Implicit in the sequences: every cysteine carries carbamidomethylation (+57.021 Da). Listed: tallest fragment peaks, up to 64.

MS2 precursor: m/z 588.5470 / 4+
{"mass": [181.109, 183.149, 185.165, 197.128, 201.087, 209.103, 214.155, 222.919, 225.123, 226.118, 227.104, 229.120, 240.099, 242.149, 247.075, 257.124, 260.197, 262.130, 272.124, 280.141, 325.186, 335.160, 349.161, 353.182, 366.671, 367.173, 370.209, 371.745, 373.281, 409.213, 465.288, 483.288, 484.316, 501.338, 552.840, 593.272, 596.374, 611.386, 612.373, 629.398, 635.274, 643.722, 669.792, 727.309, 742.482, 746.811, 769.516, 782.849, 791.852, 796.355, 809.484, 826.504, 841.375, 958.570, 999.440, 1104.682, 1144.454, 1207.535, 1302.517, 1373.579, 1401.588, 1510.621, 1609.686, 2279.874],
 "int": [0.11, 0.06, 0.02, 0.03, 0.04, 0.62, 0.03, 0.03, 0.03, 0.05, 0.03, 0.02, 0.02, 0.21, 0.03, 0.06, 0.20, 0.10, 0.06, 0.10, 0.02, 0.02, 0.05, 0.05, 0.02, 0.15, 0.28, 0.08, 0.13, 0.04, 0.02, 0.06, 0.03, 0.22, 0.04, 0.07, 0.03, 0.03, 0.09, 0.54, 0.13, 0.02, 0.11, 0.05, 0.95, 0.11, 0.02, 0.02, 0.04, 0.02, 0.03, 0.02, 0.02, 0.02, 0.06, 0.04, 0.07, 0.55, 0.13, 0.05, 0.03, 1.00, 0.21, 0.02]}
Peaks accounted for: 260.197 (y2 +LK) | 373.281 (y3 +I) | 501.338 (y4 +Q) | 629.398 (y5 +Q) | 742.482 (y6 +I) | 371.745 (y6++) | 209.103 (b2 +HA) | 280.141 (b3 +A) | 367.173 (b4 +S) | 593.272 (b6 +PE) | 1207.535 (b11) | 669.792 (b12++ +M) | 727.309 (b13++ +D) | 1510.621 (b14 +G) | 1609.686 (b15 +V) | 484.316 (y4-NH3) | 612.373 (y5-NH3) | 262.130 (b3-H2O) | 349.161 (b4-H2O) | 746.811 (b14-H2O++) | 181.109 (a2) | 214.155 (IQ-CO internal) | 227.104 (PE internal) | 229.120 (EV internal) | 242.149 (IQ internal) | 247.075 (DM internal) | 257.124 (QQ internal) | 272.124 (DGV internal) | 370.209 (IQQ internal)
Matches: {"HAASPEVREDDMDGVIQQILK": 0.99}
Modifications: none
Calculated monoisotopic mass: 2350.1587 Da
Error: +0.1 ppm
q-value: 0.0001
Protein: Uncharacterized protein (NVIE_004790, A0A060HH45)
Residues: 59-79
Stretches of unproven order: H1-A2, P5-E6, V7-D11, L20-K21

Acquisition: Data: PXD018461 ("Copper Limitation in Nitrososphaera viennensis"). The sample comes from Nitrososphaera viennensis EN76. The sample: strain: EN76; material: cells; treatment: copper limitation (TETA chelator); time: 13 days; extract: TRIzol protein extract. Protein cleavage by trypsin. Note that the instrument was Q Exactive Plus. Charge deconvolution was applied to those fragments whose charge was readable.